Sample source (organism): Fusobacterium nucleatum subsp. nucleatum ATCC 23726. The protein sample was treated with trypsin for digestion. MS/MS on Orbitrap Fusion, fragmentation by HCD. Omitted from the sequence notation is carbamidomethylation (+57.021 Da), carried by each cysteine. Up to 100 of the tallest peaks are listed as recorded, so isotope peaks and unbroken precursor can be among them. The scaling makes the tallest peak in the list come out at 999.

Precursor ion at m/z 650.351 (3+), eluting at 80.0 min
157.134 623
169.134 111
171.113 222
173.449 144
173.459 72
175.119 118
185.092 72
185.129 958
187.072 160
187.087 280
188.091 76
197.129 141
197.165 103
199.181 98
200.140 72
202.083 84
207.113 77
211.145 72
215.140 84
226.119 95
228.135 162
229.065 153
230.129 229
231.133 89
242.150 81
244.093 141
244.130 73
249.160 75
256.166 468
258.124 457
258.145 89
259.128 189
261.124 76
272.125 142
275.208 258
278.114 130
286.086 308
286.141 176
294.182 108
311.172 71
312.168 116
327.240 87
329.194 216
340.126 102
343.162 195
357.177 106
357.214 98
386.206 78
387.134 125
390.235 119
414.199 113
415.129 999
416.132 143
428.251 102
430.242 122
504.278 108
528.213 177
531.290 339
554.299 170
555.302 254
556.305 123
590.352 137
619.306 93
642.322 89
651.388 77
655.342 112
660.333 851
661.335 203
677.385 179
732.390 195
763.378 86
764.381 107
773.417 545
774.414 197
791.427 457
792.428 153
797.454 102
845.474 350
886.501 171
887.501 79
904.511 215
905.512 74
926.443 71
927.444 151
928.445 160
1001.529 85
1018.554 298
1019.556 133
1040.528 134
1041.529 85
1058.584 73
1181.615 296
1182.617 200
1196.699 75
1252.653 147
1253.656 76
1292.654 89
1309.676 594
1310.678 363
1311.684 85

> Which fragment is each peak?
275.208 y2 | 390.235 y3 | 590.352 y5 | 677.385 y6 | 791.427 y7 | 904.511 y8 | 1018.554 y9 | 1181.615 y10 | 1252.653 y11 | 1309.676 y12 | 655.342 y12++ | 185.129 b2 | 256.166 b3 | 773.417 y7-H2O | 886.501 y8-H2O | 1001.529 y9-NH3 | 1292.654 y12-NH3 | 157.134 a2 | 228.135 int(GIG) | 242.150 int(AAV) | 272.125 int(VDG) | 286.141 int(AVD) | 343.162 int(AVDG) | 357.177 int(AAVD) | 357.214 int(LDK) | 774.414 y7-H2O 13C | 792.428 y7 13C | 887.501 y8-H2O 13C | 905.512 y8 13C | 1019.556 y9 13C | 1182.617 y10 13C | 1253.656 y11 13C | 1310.678 y12 13C | 1311.684 y12 13C2

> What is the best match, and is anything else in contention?
LAAVDGIGAYNINSSLDKK
Match confidence: 0.99
Other possibilities: nothing close